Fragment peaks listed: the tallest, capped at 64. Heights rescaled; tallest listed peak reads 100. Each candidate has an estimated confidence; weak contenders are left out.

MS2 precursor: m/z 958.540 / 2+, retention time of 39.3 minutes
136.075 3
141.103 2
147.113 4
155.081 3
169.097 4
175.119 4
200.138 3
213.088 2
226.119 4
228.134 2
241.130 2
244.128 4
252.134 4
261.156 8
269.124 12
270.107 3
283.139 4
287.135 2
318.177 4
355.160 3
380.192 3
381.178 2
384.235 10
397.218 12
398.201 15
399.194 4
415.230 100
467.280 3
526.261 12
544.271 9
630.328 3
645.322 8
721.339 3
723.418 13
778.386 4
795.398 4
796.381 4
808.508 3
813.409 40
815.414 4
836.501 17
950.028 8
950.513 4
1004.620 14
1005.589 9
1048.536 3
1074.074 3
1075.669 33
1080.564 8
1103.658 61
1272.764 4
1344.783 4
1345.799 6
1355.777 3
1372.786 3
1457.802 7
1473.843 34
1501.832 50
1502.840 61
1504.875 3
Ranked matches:
- (+57.02)-GLRPLELPAVPATEPGNK, 0.70
- none of these, 0.30
Observed mass: 1915.065 Da
Labelled peaks:
- int(PA-CO), 141.103
- y1, 147.113
- int(PG), 155.081
- int(PA), 169.097
- a2, 200.138
- b2, 228.134
- y2-NH3, 244.128
- y2, 261.156
- int(PGN), 269.124
- y3, 318.177
- b3, 384.235
- y4-H2O, 397.218
- y4-NH3, 398.201
- y4, 415.230
- y5-H2O, 526.261
- y5, 544.271
- y6, 645.322
- b6, 723.418
- y8-H2O, 795.398
- y8-NH3, 796.381
- a7, 808.508
- y8, 813.409
- b7, 836.501
- prec-NH3 2+, 950.028
- a10, 1075.669
- y11, 1080.564
- b10, 1103.658
- b13-NH3, 1355.777
- b13, 1372.786
- a14, 1473.843
- b14, 1501.832
- b14 M+1, 1502.840

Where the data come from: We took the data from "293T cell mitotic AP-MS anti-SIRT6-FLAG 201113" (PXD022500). Derived from Homo sapiens. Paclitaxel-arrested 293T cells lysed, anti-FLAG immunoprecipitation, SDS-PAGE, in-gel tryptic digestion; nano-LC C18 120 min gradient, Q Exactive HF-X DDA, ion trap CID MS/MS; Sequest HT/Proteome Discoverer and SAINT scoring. Recorded for this sample: strain: HEK293T; material: cells; treatment: paclitaxel (mitotic arrest); time: mitosis; medium: DMEM with 10% fetal bovine serum; extract: anti-FLAG immunoprecipitation, in-gel digest. The enzyme used for digestion was trypsin. The spectra were recorded with HCD fragmentation.